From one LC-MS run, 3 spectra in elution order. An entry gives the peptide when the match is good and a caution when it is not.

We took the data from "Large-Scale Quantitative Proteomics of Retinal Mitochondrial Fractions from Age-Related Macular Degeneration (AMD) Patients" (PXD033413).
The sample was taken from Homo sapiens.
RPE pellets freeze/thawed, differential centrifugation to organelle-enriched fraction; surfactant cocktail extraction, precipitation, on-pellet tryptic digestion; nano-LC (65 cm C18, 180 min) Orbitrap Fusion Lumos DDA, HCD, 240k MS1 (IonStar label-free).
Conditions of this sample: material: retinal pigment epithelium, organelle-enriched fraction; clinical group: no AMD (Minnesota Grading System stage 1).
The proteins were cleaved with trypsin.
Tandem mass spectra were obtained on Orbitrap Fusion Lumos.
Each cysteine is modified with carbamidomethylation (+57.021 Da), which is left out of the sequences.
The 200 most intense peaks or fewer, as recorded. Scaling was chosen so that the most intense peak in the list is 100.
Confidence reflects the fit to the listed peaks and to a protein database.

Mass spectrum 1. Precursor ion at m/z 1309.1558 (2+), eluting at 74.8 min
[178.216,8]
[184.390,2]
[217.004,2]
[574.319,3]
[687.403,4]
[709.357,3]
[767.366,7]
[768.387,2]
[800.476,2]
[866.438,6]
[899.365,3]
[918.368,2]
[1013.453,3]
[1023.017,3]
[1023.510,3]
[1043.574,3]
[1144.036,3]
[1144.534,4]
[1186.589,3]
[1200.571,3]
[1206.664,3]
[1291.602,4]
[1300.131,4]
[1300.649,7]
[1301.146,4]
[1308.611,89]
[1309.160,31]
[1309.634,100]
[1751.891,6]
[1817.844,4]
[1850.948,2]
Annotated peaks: y5 at 574.319, y6 +L at 687.403, y7 +I at 800.476, y9 +QD at 1043.574, y15 at 1751.891, y16 +V at 1850.948, y18(2+) +GH at 1023.017, b7 at 767.366, b8 +V at 866.438, b16 at 1817.844, b20(2+) at 1144.036, b21(2+) +I at 1200.571, p-17(2+) at 1300.649, p(2+) at 1309.160, y18(2+) isotope at 1023.510, b20(2+) isotope at 1144.534, p-17(2+) isotope at 1301.146
First choice: TLEQTGHVSSENKYQDILNEIAK - highly likely
Theoretical neutral mass: 2616.3031 Da
Explained intensity: 29%
Cleavages seen: 9 of 22
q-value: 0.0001
Organism: Homo sapiens
Order not fixed by the main ion series: T1-T5, G6-H7, S9-Y14, Q15-D16, N19-E20, A22-K23

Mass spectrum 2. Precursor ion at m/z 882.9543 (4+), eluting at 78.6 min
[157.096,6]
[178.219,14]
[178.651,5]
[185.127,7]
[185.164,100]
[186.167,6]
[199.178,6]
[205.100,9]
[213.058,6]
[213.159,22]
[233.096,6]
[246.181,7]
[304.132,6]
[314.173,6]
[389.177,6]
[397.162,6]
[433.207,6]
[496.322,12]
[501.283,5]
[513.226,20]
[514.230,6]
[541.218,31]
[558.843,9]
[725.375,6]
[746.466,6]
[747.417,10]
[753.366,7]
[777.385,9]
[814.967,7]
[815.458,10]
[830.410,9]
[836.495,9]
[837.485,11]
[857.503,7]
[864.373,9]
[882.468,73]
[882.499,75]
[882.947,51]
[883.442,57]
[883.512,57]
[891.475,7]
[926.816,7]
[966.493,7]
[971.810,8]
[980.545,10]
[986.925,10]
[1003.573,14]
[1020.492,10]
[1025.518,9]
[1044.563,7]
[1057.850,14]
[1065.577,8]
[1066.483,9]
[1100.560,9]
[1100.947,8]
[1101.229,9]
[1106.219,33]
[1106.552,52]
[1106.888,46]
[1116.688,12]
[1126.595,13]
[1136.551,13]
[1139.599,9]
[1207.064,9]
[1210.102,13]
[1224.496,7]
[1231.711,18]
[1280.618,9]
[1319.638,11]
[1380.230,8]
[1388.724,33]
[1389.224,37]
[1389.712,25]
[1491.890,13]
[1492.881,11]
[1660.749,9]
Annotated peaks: y2 +VK at 246.181, y4 +HI at 496.322, y6 +HL at 746.466, y9 +IKE at 1116.688, y9(2+) at 558.843, y10 +D at 1231.711, y13(2+) +HFI at 814.967, y17(2+) at 1044.563, y25(2+) at 1388.724, y30(3+) at 1106.219, b2 +LV at 213.159, b7 at 753.366, b23(2+) at 1207.064, y7-18 at 857.503, a2 at 185.164, a7 at 725.375, internal GV at 157.096, internal MQH at 397.162, a2 isotope at 186.167, y30(3+) isotope at 1106.552, y30(3+) 2nd isotope at 1106.888, y25(2+) isotope at 1389.224
First choice: LVSGMQHPGSAGGVYETTQHFIDIKEHLHIVK - highly likely
Theoretical neutral mass: 3527.7984 Da
Explained intensity: 36%
Cleavages seen: 9 of 31
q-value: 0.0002
Organism: Homo sapiens
Order not fixed by the main ion series: L1-V2, S3-H7, P8-Y15, E16-Q19, H20-I22, I24-E26, H27-L28, H29-I30, V31-K32

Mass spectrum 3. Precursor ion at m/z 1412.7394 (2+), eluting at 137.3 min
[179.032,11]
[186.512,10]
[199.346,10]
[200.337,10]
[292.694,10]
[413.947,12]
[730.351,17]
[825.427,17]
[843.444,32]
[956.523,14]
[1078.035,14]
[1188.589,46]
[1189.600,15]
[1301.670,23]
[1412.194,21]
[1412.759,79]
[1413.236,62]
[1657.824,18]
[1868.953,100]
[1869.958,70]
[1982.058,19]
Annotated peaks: y11 at 1188.589, y12 +L at 1301.670, y17 at 1868.953, y18 +L at 1982.058, b7 at 730.351, b8 +L at 843.444, b9 +L at 956.523, b8-18 at 825.427, y11 isotope at 1189.600, y17 isotope at 1869.958
First choice: SVIQACALLPDLEILPSGDRTEIGEK - about even